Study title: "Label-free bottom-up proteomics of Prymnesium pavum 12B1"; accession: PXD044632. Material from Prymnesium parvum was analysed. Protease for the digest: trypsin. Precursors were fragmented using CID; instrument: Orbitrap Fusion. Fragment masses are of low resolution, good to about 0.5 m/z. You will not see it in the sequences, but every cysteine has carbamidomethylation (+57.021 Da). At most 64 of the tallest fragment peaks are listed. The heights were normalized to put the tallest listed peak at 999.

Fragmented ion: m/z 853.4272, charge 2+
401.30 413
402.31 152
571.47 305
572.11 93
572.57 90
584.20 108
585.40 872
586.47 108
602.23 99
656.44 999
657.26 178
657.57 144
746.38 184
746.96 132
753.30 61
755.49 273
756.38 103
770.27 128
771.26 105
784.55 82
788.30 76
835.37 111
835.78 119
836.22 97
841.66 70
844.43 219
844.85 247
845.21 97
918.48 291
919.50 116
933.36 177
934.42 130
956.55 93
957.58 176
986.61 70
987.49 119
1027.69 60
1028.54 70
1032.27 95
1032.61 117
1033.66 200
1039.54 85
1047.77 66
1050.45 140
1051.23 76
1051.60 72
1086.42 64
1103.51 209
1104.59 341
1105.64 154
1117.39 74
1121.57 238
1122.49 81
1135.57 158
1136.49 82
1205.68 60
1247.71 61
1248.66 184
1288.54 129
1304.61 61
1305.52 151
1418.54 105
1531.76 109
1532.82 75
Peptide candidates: {"EWANTGEYVAPTIVR": "99%"}
Modifications: none
Theoretical neutral mass: 1704.8471 Da
Precursor error: -4.3 ppm
Explained intensity: 53%
Backbone bonds with an ion: 8 of 14
Precursor neutral mass: 1704.840 Da
Order taken from the database: E1-N4, P11-V14
Ions assigned: 656.44 (y6+), 585.40 (y5+), 1104.59 (y10+), 918.48 (y8+), 755.49 (y7+), 1121.57 (b10+), 844.43 (prec-H2O++), 1103.51 (b10-H2O+), 657.26 (y6+ isotope), 933.36 (b8-H2O+), 1105.64 (y10+ isotope), 1050.45 (b9+), 934.42 (b8-H2O+ isotope), 770.27 (b7-H2O+), 919.50 (y8+ isotope), 1531.76 (b14+), 586.47 (y5+ isotope), 584.20 (b5-H2O+), 756.38 (y7+ isotope), 602.23 (b5+), 1122.49 (b10+ isotope), 788.30 (b7+), 1532.82 (b14+ isotope), 1047.77 (y9+), 1205.68 (y11+)